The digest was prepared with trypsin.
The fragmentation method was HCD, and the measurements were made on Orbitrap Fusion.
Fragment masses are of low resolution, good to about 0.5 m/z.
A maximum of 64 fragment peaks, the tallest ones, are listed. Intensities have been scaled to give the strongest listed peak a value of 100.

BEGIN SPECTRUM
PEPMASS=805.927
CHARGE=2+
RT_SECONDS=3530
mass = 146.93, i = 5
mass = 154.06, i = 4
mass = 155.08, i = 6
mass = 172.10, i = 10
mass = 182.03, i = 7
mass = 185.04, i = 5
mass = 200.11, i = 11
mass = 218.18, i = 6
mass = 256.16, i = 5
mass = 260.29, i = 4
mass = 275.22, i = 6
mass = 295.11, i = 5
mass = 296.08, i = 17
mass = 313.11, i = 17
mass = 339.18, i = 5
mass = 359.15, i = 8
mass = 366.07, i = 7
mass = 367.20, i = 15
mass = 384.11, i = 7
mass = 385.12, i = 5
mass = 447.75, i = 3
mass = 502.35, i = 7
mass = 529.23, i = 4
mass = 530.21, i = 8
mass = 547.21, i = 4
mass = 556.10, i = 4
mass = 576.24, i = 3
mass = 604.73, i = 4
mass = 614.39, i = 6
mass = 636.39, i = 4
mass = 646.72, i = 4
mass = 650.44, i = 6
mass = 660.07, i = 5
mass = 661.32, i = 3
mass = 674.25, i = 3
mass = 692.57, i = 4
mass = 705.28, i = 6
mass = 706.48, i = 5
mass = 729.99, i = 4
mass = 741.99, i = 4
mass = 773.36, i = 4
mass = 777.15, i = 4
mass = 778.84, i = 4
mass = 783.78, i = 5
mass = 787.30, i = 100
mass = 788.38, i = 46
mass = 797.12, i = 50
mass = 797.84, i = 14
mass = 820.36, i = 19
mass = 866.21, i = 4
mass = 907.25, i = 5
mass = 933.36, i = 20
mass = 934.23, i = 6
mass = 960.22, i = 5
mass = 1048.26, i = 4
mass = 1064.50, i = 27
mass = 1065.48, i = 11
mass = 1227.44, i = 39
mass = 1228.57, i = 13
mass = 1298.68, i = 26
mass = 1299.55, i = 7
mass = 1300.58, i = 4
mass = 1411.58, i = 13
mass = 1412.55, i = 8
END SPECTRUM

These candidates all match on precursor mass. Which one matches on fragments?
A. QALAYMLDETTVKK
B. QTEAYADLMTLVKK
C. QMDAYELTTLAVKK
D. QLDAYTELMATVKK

Answer A: QALAYMLDETTVKK.

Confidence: 99%
Fragment annotation: 797.12: p-H2O²⁺, 1227.44: y10, 1064.50: y9, 1298.68: y11, 933.36: y8, 820.36: y7, 313.11: b3, 296.08: b3-NH3, 367.20: b4-NH3, 797.84: p-NH3²⁺, 1411.58: y12, 1228.57: y10+i, 200.11: b2, 1065.48: y9+i, 172.10: a2, 1412.55: y12+i, 530.21: b5-NH3, 366.07: b4-H2O, 182.03: b2-H2O, 384.11: b4, 1299.55: y11+i, 275.22: y2, 614.39: y10²⁺, 934.23: y8+i, 705.28: y6, 146.93: y1, 295.11: b3-H2O, 529.23: b5-H2O, 741.99: y13²⁺, 773.36: b7-H2O, 547.21: b5, 576.24: y5, 661.32: b6-NH3